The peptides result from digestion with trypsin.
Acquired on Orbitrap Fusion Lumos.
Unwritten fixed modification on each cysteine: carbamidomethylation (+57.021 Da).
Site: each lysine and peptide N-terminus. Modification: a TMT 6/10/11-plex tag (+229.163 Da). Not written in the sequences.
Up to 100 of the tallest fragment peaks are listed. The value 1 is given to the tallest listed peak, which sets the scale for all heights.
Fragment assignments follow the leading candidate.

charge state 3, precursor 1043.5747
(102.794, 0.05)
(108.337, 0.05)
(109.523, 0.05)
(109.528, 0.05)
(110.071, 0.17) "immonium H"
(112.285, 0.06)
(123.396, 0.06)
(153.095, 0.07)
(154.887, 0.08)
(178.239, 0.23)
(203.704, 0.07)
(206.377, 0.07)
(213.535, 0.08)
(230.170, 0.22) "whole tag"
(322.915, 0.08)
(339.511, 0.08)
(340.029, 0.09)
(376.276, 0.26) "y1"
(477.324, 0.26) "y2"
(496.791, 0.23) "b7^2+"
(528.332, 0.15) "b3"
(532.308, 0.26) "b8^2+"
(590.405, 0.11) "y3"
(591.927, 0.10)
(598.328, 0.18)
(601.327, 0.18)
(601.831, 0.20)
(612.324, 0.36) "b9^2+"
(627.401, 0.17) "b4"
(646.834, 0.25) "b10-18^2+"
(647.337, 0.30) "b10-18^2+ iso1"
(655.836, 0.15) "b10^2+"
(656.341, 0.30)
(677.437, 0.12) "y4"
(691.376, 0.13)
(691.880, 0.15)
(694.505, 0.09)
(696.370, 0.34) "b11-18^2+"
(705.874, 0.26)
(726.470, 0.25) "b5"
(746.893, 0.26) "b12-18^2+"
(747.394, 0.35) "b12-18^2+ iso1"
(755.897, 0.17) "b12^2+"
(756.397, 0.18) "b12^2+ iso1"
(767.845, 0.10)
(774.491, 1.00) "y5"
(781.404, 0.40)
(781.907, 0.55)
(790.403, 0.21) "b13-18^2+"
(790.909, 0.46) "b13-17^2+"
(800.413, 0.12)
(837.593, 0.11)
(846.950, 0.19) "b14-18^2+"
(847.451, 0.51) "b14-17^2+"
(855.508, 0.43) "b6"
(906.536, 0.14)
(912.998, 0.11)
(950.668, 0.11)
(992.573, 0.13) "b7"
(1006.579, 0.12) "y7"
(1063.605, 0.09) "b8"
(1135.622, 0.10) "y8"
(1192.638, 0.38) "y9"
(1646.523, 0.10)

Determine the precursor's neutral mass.
Applying (m/z − 1.00728) × 3 yields 3127.702 Da.

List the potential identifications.
- GLQVVEHACSVTSLLLGETMPSITK | 0.99

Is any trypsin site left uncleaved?
None were missed.

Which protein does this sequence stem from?
methylmalonate-semialdehyde dehydrogenase (CoA acylating) (ALDH6A1, A0ABI8AAA9), residues 176 to 200.